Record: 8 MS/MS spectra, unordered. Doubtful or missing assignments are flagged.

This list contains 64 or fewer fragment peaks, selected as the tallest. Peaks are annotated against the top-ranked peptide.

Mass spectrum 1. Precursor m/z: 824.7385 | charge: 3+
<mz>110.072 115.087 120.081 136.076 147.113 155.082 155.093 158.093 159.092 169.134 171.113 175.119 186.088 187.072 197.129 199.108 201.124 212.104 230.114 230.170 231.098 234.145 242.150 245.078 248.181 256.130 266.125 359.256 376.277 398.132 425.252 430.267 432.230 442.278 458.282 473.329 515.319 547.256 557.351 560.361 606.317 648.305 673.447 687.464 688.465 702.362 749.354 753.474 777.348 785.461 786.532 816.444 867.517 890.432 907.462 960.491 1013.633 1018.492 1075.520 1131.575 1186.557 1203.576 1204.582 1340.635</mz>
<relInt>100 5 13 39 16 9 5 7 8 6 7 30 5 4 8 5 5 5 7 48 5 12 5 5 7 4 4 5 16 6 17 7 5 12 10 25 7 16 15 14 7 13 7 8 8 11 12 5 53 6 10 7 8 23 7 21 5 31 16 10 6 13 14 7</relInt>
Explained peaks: H immonium at 110.072 | int(PG) at 155.082 | y1-NH3 at 158.093 | W immonium at 159.092 | int(GL) at 171.113 | y1 at 175.119 | int(TP) at 199.108 | cleaved tag at 230.170 | int(TE) at 231.098 | int(IQ) at 242.150 | int(TPG) at 256.130 | int(HQ) at 266.125 | y4-NH3 at 425.252 | b2 at 432.230 | y4 at 442.278 | b3 at 547.256 | b4 at 648.305 | a5 at 749.354 | b5 at 777.348 | y7 at 816.444 | b6 at 890.432 | y9 at 960.491 | b7 at 1018.492 | y10 at 1075.520 | b8 at 1131.575 | y11-NH3 at 1186.557 | y11 at 1203.576 | y11 M+1 at 1204.582 | y12 at 1340.635
Peptide call: [TMT6plex]-SDDTEIQLHQDGSWSTPGLR isolated at M+1
Match probability: 99%

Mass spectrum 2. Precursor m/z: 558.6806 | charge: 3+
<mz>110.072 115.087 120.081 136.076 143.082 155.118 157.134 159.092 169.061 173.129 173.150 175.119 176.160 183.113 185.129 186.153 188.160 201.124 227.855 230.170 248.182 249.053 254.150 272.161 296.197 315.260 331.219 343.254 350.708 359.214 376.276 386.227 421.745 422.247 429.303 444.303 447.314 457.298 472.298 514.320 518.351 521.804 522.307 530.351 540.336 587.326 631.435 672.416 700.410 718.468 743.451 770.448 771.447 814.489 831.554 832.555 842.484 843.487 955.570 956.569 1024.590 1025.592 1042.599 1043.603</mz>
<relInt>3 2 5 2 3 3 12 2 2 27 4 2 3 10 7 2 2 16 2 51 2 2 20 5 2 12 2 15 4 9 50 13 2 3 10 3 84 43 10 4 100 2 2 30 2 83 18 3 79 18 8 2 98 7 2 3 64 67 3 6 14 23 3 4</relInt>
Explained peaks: int(AA-CO) at 115.087 | int(AA) at 143.082 | int(LA-CO) at 157.134 | int(LS-CO) at 173.129 | int(LS-H2O) at 183.113 | int(LA) at 185.129 | int(LS) at 201.124 | cleaved tag at 230.170 | int(ALS-H2O) at 254.150 | int(ALS) at 272.161 | a1 at 331.219 | b1 at 359.214 | y1 at 376.276 | y2-H2O at 429.303 | a2 at 444.303 | y2 at 447.314 | b2 at 472.298 | y3 at 518.351 | b3 at 587.326 | y4 at 631.435 | a4 at 672.416 | b4 at 700.410 | y5 at 718.468 | a5 at 743.451 | b5 at 771.447 | a6 at 814.489 | y6 at 831.554 | y6 M+1 at 832.555 | b6 at 842.484 | b6 M+1 at 843.487 | b7 at 955.570 | b7 M+1 at 956.569 | b8-H2O at 1024.590 | b8-H2O M+1 at 1025.592 | b8 at 1042.599 | b8 M+1 at 1043.603
Peptide call: [TMT6plex]-ELDLAALSLAAK[TMT6plex] isolated at M+1
Match probability: 99%

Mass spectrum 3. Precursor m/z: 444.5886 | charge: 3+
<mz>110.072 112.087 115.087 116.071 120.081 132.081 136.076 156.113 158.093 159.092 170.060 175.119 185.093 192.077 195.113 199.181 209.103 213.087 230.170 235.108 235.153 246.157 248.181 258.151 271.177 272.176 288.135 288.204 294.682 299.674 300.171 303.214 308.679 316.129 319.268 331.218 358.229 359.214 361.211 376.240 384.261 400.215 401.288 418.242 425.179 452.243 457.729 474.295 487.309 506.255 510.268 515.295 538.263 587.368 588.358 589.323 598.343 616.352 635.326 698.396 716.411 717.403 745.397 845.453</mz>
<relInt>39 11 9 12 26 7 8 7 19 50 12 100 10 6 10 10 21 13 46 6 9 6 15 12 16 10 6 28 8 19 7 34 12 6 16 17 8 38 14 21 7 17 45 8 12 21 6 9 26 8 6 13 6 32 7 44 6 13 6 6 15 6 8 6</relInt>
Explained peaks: R-NH3 immonium at 112.087 | y1-NH3 at 158.093 | W immonium at 159.092 | y1 at 175.119 | cleaved tag at 230.170 | b2-H2O++ at 235.153 | y2-NH3 at 271.177 | int(WL-CO) at 272.176 | int(EW-CO) at 288.135 | y2 at 288.204 | b3-H2O++ at 299.674 | int(WL) at 300.171 | b3++ at 308.679 | int(EW) at 316.129 | y3-NH3 at 384.261 | y3 at 401.288 | b5-NH3++ at 457.729 | b2 at 487.309 | y4 at 587.368 | a3 at 588.358 | b3-H2O at 598.343 | b3 at 616.352 | y5-H2O at 698.396 | y5 at 716.411 | a4 at 717.403 | b4 at 745.397 | y6 at 845.453
Peptide call: EK[TMT6plex]EEWLLR
Match probability: 99%

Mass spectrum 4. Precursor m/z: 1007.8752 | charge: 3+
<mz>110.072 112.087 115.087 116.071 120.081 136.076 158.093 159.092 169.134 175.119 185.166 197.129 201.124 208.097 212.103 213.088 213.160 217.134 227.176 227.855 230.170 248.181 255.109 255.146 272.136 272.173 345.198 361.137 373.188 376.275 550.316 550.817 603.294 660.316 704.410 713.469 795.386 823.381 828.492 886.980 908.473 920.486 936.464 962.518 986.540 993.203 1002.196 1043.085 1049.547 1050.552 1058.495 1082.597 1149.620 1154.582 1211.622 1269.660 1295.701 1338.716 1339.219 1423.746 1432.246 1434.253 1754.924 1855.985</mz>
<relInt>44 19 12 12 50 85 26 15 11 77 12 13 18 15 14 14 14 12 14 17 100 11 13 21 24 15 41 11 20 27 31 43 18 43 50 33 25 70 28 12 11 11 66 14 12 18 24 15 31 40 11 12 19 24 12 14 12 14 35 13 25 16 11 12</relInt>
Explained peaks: R-NH3 immonium at 112.087 | F immonium at 120.081 | Y immonium at 136.076 | y1-NH3 at 158.093 | y1 at 175.119 | int(IV-CO) at 185.166 | int(VT) at 201.124 | int(IV) at 213.160 | int(LI) at 227.176 | cleaved tag at 230.170 | y2-NH3 at 272.136 | b1 at 345.198 | y9++ at 550.316 | y9++ M+1 at 550.817 | b4 at 603.294 | b5 at 660.316 | y6 at 713.469 | a6 at 795.386 | b6 at 823.381 | y7 at 828.492 | a7 at 908.473 | b7 at 936.464 | y17++ at 986.540 | b8 at 1049.547 | b8 M+1 at 1050.552 | y9-NH3 at 1082.597 | b19++ at 1154.582 | y24++ at 1338.716 | y24++ M+1 at 1339.219 | b24++ at 1423.746 | y15-NH3 at 1754.924
Peptide call: [TMT6plex]-DSGNGYLIVTPFQ[Deamidated]LADRDDIVLVNR isolated at M+1
Match probability: 55%
Close rivals: [TMT6plex]-DSGNGYLIVTPFQLADRDDIVLVNR isolated at M+2 (35%)

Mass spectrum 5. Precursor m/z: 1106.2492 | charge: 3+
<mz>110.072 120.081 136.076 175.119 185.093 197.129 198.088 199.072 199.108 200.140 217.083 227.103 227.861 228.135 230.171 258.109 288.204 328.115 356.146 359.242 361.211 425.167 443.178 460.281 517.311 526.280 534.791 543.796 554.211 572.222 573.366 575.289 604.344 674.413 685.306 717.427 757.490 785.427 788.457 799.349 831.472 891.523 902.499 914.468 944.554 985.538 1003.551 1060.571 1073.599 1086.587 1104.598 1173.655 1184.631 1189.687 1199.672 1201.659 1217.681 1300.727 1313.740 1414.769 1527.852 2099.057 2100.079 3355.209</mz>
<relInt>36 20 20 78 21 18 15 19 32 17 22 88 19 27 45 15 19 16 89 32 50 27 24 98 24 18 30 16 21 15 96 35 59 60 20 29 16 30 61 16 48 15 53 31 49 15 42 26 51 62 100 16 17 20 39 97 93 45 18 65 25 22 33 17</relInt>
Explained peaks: y1 at 175.119 | int(ES-H2O) at 199.072 | int(PE-CO) at 199.108 | int(LN-CO) at 200.140 | int(ES) at 217.083 | int(PE) at 227.103 | int(LN) at 228.135 | cleaved tag at 230.171 | int(QE) at 258.109 | y2 at 288.204 | int(PEE) at 356.146 | y3 at 359.242 | b1 at 361.211 | int(PEES) at 443.178 | b2 at 460.281 | y5 at 517.311 | int(PEESE) at 572.222 | b3 at 573.366 | y6 at 604.344 | b4 at 674.413 | int(PEESEL) at 685.306 | y7 at 717.427 | b5 at 788.457 | y8 at 831.472 | b6 at 902.499 | y9 at 944.554 | b7-H2O at 985.538 | b7 at 1003.551 | y10 at 1073.599 | b8-H2O at 1086.587 | b8 at 1104.598 | y11-NH3 at 1184.631 | a9 at 1189.687 | b9-H2O at 1199.672 | y11 at 1201.659 | b9 at 1217.681 | y12 at 1300.727 | y13 at 1414.769 | y14 at 1527.852 | y19 at 2099.057
Peptide call: [TMT6plex]-MVITNNTTLPEESELNVQELNLSSAALR isolated at M+1
Match probability: 99%

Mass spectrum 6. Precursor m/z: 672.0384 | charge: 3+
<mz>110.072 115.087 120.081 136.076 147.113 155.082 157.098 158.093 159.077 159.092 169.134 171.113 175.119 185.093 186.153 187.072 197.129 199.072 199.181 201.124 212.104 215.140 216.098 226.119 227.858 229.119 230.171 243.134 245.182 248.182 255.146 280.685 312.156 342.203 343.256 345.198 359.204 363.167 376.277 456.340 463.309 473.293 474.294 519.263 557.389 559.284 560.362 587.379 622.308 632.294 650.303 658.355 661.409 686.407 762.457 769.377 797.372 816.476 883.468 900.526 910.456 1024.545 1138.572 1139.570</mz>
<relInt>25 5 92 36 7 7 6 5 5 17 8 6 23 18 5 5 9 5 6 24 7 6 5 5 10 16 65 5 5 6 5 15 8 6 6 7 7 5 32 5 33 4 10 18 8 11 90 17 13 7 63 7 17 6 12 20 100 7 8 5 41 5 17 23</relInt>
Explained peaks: F immonium at 120.081 | int(PS-CO) at 157.098 | int(PS) at 185.093 | int(LT-H2O) at 197.129 | int(ID-CO) at 201.124 | int(LT) at 215.140 | int(ID) at 229.119 | cleaved tag at 230.171 | y3++ at 280.685 | int(LID) at 342.203 | b1 at 345.198 | y1 at 376.277 | y2 at 463.309 | b3 at 519.263 | y3 at 560.362 | a4 at 622.308 | b4-H2O at 632.294 | b4 at 650.303 | y4 at 661.409 | y5 at 762.457 | a5 at 769.377 | b5 at 797.372 | b6 at 910.456 | b8 at 1138.572 | b8 M+1 at 1139.570
Peptide call: [TMT6plex]-DSSMFLIDLTTPSK[TMT6plex] isolated at M+1
Match probability: 99%

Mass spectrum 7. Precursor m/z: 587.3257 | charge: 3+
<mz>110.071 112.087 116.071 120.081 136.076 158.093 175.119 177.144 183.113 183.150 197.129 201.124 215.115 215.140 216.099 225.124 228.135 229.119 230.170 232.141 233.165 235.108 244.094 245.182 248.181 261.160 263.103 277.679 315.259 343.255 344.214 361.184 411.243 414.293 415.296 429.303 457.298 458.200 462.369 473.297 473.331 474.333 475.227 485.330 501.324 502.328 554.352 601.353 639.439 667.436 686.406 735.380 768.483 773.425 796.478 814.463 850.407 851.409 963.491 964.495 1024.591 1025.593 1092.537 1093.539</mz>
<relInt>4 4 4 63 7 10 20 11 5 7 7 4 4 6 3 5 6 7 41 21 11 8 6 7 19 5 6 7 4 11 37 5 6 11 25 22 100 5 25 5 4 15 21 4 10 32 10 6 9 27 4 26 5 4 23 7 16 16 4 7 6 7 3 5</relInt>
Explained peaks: R-NH3 immonium at 112.087 | F immonium at 120.081 | y1-NH3 at 158.093 | y1 at 175.119 | int(LD-CO) at 201.124 | y2-NH3 at 215.115 | int(NE-CO) at 216.099 | int(LN) at 228.135 | int(LD) at 229.119 | cleaved tag at 230.170 | y2 at 232.141 | int(FL-CO) at 233.165 | int(DF-CO) at 235.108 | int(NE) at 244.094 | int(FL) at 261.160 | int(DF) at 263.103 | b1 at 344.214 | y3 at 361.184 | a2 at 429.303 | b2 at 457.298 | y4-NH3 at 458.200 | y4 at 475.227 | b3 at 554.352 | a4 at 639.439 | b4 at 667.436 | y6 at 735.380 | a5 at 768.483 | b5 at 796.478 | y7 at 850.407 | y7 M+1 at 851.409 | y8 at 963.491 | y8 M+1 at 964.495 | b7 at 1024.591 | b7 M+1 at 1025.593 | y9 at 1092.537 | y9 M+1 at 1093.539
Peptide call: [TMT6plex]-NLPIELDFLNEGR isolated at M+1
Match probability: 99%

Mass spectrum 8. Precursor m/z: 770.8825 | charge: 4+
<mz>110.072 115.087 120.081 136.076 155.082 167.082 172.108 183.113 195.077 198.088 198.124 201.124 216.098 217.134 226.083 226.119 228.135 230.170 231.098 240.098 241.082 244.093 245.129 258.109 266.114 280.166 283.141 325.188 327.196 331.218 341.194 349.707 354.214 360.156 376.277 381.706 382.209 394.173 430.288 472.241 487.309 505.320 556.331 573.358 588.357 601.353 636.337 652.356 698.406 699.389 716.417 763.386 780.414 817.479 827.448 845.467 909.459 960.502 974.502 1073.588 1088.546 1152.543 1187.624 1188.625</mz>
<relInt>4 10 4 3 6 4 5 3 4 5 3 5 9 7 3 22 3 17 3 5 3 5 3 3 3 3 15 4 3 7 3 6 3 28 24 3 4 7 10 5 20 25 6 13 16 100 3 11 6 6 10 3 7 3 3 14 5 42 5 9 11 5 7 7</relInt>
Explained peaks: F immonium at 120.081 | int(GP) at 155.082 | int(NT-H2O) at 198.088 | int(PQ-CO) at 198.124 | int(NT) at 216.098 | int(PF-CO) at 217.134 | int(NE-H2O) at 226.083 | int(PQ) at 226.119 | int(LN) at 228.135 | cleaved tag at 230.170 | int(TE) at 231.098 | int(EQ-H2O) at 240.098 | int(NE) at 244.093 | int(PF) at 245.129 | int(EQ) at 258.109 | int(QGP) at 283.141 | int(PQV) at 325.188 | b1 at 331.218 | int(PFD) at 360.156 | y1 at 376.277 | y4-H2O++ at 381.706 | int(GPQV) at 382.209 | b2 at 430.288 | b3 at 487.309 | y2 at 505.320 | a4 at 573.358 | y3-CH4SO at 588.357 | b4 at 601.353 | y3 at 652.356 | b5 at 698.406 | y4-CH4SO at 716.417 | y4-NH3 at 763.386 | y4 at 780.414 | a6 at 817.479 | b6 at 845.467 | y5 at 909.459 | b7 at 960.502 | y6-CH4SO at 974.502 | b8 at 1073.588 | y7-CH4SO at 1088.546 | y7 at 1152.543 | b9 at 1187.624 | b9 M+1 at 1188.625
Peptide call: [TMT6plex]-TVGNPFDLNTEQGPQVNEEQM[Oxidation]EK[TMT6plex] isolated at M+2
Match probability: 90%

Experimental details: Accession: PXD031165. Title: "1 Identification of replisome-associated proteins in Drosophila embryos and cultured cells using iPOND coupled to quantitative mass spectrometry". Sample origin: Drosophila melanogaster. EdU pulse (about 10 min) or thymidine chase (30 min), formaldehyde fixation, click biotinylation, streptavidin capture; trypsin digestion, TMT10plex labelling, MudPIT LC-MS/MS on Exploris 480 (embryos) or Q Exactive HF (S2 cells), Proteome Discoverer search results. Conditions of this sample: extract: iPOND streptavidin pull-down of EdU-labelled nascent chromatin; multiplexed conditions: EdU pulse and thymidine chase replicates. enzyme=trypsin. Fragmentation was carried out by HCD.